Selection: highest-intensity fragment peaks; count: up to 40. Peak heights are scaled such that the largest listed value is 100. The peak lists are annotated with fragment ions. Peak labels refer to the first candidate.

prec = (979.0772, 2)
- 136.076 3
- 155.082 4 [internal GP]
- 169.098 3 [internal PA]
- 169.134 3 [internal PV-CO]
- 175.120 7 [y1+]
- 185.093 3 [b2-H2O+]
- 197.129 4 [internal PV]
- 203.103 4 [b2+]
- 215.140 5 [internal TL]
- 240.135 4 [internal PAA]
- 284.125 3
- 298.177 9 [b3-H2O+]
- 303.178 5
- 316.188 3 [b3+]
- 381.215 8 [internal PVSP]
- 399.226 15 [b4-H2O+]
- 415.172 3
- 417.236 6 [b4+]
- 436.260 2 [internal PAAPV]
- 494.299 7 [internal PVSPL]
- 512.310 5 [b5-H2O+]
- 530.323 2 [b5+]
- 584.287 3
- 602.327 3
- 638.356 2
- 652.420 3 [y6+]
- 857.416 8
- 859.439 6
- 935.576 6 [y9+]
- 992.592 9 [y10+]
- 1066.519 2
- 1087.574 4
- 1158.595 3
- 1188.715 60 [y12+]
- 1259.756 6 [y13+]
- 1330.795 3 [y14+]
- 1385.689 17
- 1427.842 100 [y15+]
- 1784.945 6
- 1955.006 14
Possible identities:
1. TTLTLPAAPVGPVSPLPAVR 0.99
PTMs: none
Chemical formula: C90H153N23O25
Monoisotopic mass: 1956.1408 Da
Precursor mass error: -0.5 ppm
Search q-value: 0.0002
From protein: DUF5107 domain-containing protein (SRIMR7_07075, A0ABY3YV89)
Position in protein: 8-27
Protein's organism: Streptomyces rimosus
Precursor neutral mass: 1956.140 Da
Stretches of unproven order: P9-V10, P12-S14, P15-V19

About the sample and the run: Species: Streptomyces rimosus subsp. rimosus. Glass-bead lysis in ammonium bicarbonate, trifluoroethanol, DTT/iodoacetamide, trypsin digestion, SepPak cleanup; nanoLC C18 67 min gradient on Q Exactive Plus, data-dependent top 10 HCD; MaxQuant label-free quantification. Experimental condition: material: cells. The digest was prepared with trypsin. These are deconvoluted peaks, so an ion of higher charge, the precursor included, can appear at its 1+ m/z.